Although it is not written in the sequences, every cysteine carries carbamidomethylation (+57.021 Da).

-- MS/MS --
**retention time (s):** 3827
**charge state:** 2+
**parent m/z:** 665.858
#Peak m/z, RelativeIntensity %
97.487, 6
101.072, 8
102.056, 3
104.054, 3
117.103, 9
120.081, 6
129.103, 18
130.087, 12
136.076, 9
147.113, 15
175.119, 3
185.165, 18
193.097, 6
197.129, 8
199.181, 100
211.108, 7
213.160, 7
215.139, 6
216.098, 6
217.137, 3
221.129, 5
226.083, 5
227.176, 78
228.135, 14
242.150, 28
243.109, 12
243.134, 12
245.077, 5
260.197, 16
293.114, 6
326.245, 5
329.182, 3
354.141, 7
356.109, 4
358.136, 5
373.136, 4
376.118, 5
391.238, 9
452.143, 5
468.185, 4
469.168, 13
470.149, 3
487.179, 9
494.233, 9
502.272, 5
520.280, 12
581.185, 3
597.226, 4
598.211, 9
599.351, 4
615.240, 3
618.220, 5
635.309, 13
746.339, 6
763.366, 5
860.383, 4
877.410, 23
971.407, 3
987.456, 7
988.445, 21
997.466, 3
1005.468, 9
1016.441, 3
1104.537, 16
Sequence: LLVQNQDEMIK, 50%; alternatively LLVQNQDEMLK, 50%
Measured neutral mass: 1329.701 Da
Peak labels, taking the likeliest candidate: y1 = 147.113, y2 = 260.197, y3 = 391.238, y4 = 520.280, y5 = 635.309, y6 = 763.366, y7 = 877.410, y8 = 1005.468, y9 = 1104.537, b2 = 227.176, b3 = 326.245, y1-18 = 129.103, y1-17 = 130.087, y4-18 = 502.272, y6-17 = 746.339, y7-17 = 860.383, y8-18 = 987.456, y8-17 = 988.445, y8-18^2 = 494.233, a2 = 199.181, internal LV-28 = 185.165, internal LV = 213.160, internal VQ = 228.135, internal QN = 243.109, internal DE = 245.077, internal NQD = 358.136, internal QDE = 373.136, internal DEM = 376.118, internal NQDE = 487.179, imm. Q = 101.072, imm. E = 102.056, imm. M = 104.054

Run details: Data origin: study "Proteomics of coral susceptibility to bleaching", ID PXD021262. Sample conditions: organism: Montipora capitata; material: coral tissue and skeletal matrix. Proteins were proteolysed with trypsin. Mass spectrometer Q Exactive, fragmentation HCD.